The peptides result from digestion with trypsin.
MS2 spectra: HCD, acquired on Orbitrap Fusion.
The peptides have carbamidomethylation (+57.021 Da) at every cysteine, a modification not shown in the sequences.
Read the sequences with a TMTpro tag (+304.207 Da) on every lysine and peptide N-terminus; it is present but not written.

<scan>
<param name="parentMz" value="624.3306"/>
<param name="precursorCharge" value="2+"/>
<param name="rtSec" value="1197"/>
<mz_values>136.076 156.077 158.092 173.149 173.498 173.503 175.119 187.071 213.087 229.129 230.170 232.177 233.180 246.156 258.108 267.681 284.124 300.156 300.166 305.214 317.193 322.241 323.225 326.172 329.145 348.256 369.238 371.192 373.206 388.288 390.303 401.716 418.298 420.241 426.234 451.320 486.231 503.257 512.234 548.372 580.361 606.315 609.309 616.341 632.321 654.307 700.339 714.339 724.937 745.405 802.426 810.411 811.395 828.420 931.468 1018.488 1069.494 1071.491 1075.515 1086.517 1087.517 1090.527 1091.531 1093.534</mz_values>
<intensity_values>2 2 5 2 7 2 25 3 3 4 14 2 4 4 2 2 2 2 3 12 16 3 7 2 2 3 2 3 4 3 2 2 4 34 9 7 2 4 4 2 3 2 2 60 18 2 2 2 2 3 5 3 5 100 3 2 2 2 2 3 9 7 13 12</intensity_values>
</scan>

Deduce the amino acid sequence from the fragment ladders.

Precursor (2+) at m/z 624.3306: neutral mass 1246.647 Da.

From a start of water plus a proton (19.018), the y ions read from the C-terminal end:
y1 175.119: +156.101 = R
y2 246.156: +71.037 = A
y3 317.193: +71.037 = A
y ion 503.257: +186.064 = possibly W, or A + D, or E + G
y ion 616.341: +113.084 = L/I
y ion 828.420: +212.079 = possibly D + P
Taking the last y ion from MH+ leaves 419.23 = D with the terminal +304.21

Here is the b series, read from the N-terminus and starting from a proton (1.007):
b1 420.241: +419.234 = D with the terminal +304.21
b3 632.321: +212.080 = possibly D + P
b4 745.405: +113.084 = L/I
b5 802.426: +57.021 = G
b6 931.468: +129.042 = E
Gap between the last b ion and the whole peptide (MH+, less water): 298.18 = a gap that this step does not resolve

These singly charged ions give only part of the sequence: D[gap 212.080]LGEAAR. L stands for leucine or isoleucine, which have the same mass.

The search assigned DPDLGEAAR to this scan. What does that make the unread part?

212.080 Da is PD, whose residues add up to 212.080.
Its calculated mass is 1246.648 Da, and the precursor gives 1246.647.

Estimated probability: 99%
Assignments: 828.420: y8, 616.341: y6, 420.241: b1, 175.119: y1, 632.321: b3, 317.193: y3, 305.214: intact tag, 158.092: y1-NH3, 802.426: b5, 811.395: y8-NH3, 246.156: y2, 503.257: y5, 229.129: y2-NH3, 512.234: internal-PDLGE, 931.468: b6, 213.087: internal-PD, 810.411: y8-H2O, 371.192: internal-LGEA, 300.166: y3-NH3, 745.405: b4, 187.071: internal-GE, 329.145: internal-GEAA, 326.172: internal-PDL, 258.108: internal-GEA, 486.231: y5-NH3, 300.156: internal-LGE, 714.339: y7-NH3